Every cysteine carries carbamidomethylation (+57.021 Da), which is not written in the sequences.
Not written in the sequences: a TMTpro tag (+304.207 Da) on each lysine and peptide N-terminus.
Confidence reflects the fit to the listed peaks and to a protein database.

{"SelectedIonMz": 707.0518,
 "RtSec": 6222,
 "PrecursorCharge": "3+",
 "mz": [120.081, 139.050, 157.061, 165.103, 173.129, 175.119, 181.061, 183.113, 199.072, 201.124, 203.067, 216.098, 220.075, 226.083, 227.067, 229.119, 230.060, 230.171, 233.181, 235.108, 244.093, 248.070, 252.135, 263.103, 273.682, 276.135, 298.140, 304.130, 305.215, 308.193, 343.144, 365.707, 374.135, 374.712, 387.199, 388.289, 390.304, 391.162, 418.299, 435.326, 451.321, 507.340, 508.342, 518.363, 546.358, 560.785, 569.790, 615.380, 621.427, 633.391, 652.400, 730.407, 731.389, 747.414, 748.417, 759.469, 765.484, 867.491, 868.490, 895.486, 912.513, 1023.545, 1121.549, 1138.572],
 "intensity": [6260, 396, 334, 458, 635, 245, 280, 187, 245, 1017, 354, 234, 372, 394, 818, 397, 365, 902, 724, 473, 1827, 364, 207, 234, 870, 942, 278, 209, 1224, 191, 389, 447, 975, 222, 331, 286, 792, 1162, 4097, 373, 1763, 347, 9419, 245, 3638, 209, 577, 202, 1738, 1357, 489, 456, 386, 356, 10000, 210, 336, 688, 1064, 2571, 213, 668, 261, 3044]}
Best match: LQSDFQDLCSIGK
Confidence: high
Modifications: only the fixed ones; Calculated mass: 2118.1276 Da; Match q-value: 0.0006; Residues the ladder does not order: C9-S10
Peak identities:
* 120.081 = imm. F
* 173.129 = internal SI-CO
* 183.113 = internal SI-H2O
* 201.124 = internal SI
* 203.067 = internal SD
* 216.098 = internal QS
* 220.075 = internal CS-CO
* 229.119 = internal DL
* 230.060 = internal CS-H2O
* 235.108 = internal DF-CO
* 244.093 = internal QD
* 248.070 = internal CS
* 263.103 = internal DF
* 276.135 = internal FQ
* 305.215 = whole tag
* 390.304 = a1
* 391.162 = internal DFQ
* 418.299 = b1
* 451.321 = y1
* 508.342 = y2
* 518.363 = a2
* 546.358 = b2
* 615.380 = b3-H2O
* 621.427 = y3
* 633.391 = b3
* 730.407 = b4-H2O
* 731.389 = b4-NH3
* 748.417 = b4
* 867.491 = a5
* 868.490 = y5
* 895.486 = b5
* 1023.545 = b6
* 1121.549 = b7-NH3
* 1138.572 = b7

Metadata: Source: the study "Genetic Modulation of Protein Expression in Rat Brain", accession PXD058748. This sample is of Rattus norvegicus origin. Recorded for this sample: material: whole brain. The sample was digested using trypsin. The peptide ions were fragmented by HCD; the mass spectrometer was Orbitrap Fusion.